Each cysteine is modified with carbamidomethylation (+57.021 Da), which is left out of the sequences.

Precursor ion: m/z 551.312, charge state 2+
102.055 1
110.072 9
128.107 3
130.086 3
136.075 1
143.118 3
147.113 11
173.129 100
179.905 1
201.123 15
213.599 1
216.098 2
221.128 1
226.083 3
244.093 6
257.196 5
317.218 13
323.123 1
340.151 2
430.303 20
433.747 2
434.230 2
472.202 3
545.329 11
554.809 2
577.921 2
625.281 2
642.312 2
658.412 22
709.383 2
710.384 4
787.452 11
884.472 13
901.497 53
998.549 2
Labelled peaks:
147.113  y1 +K
317.218  y3 +GL
430.303  y4 +L
545.329  y5 +D
658.412  y6 +L
787.452  y7 +E
901.497  y8 +N
201.123  b2 +SL
130.086  y1-NH3
884.472  y8-NH3
173.129  a2
216.098  int(NE-CO)
226.083  int(NE-H2O)
244.093  int(NE)
472.202  int(NELD)
102.055  immonium E
Proposed peptides:
- SLNELDLGLK: almost certain, 99%
PTMs: none
Chemical formula: C48H84N12O17
Calculated monoisotopic mass: 1100.6077 Da
Intensity explained: 86%
Cleavages seen: 7 of 9
From protein: Male fertility factor kl5 (kl-5, Q5LJN5)
Position in protein: 4345-4354
Species: Drosophila melanogaster
Precursor neutral mass: 1100.609 Da
Residues the ladder does not order: S1-L2, G8-L9

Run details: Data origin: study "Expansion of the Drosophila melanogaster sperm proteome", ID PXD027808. Sample origin: Drosophila melanogaster. Sample details: strain: w1118; material: sperm from seminal vesicles; time: 7 days old; medium: cornmeal medium. Peptides were produced with trypsin as the protease. For these measurements the instrument was Q Exactive.